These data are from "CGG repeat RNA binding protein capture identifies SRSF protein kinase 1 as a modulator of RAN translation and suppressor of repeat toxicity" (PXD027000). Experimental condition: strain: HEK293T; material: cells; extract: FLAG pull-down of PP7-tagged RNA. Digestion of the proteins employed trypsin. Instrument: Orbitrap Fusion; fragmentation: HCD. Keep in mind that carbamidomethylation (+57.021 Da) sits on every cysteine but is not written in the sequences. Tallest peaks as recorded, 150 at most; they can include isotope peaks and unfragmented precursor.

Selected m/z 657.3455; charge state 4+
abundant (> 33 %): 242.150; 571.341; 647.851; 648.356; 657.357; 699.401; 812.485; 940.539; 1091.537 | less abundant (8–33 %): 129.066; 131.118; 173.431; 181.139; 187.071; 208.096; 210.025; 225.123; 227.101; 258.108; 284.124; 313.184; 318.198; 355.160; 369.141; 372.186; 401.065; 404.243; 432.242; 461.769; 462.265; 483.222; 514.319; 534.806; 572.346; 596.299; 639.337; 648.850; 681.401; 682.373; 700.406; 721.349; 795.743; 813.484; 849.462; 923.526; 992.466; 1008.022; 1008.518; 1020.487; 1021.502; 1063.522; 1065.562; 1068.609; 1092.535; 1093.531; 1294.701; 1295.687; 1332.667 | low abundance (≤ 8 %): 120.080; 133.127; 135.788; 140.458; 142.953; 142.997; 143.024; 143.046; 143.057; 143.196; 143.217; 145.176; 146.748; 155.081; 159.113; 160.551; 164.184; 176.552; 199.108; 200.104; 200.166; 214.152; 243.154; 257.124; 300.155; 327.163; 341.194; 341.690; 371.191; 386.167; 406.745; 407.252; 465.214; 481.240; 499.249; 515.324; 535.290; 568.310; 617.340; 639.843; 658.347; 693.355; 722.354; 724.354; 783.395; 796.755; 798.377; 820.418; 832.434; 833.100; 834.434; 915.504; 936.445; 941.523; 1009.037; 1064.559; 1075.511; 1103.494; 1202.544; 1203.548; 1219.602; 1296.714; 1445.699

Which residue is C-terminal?
That is arginine (R).

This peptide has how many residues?
A total of 25 residues.

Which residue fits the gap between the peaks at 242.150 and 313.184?
Delta = 71.034; match: alanine (A) (residue mass 71.037).

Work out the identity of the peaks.
181.139  y1+
318.198  y2+
514.319  y4+
571.341  y5+
699.401  y6+
812.485  y7+
406.745  y7++
940.539  y8+
1068.609  y10+
534.806  y10++
1294.701  y12+
647.851  y12++
432.242  y12+++
783.395  y15++
849.462  y16++
1008.022  y19++
1064.559  y20++
795.743  y23+++
242.150  b2+
313.184  b3+
499.249  b5+
1332.667  b13+
682.373  y6-NH3+
341.690  y6-NH3++
923.526  y8-NH3+
462.265  y8-NH3++
639.337  y12-NH3++
225.123  b2-NH3+
481.240  b5-H2O+
214.152  a2+
129.066  internal AG
155.081  internal GP
187.071  internal GE
199.108  internal PE-CO
200.104  internal QA
227.101  internal PE
257.124  internal QAG
258.108  internal AGE
284.124  internal PEG
300.155  internal GEI
355.160  internal PEGA
371.191  internal AGEI
386.167  internal QAGE
404.243  internal K(+4.03)DGV
483.222  internal PEGAQ
596.299  internal PEGAQL
243.154  b2+ 13C
515.324  y4+ 13C
572.346  y5+ 13C
639.843  y12-NH3++ 13C
648.356  y12++ 13C
700.406  y6+ 13C
813.484  y7+ 13C
1008.518  y19++ 13C

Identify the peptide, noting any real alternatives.
IQAGEIGEMK(+4.03)DGVPEGAQLQGPVHR(+6.02) (confident, 99%)

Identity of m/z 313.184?
m/z: 313.184 | Ion: b3+ | Description: the first 3 residues (IQA), charge 1+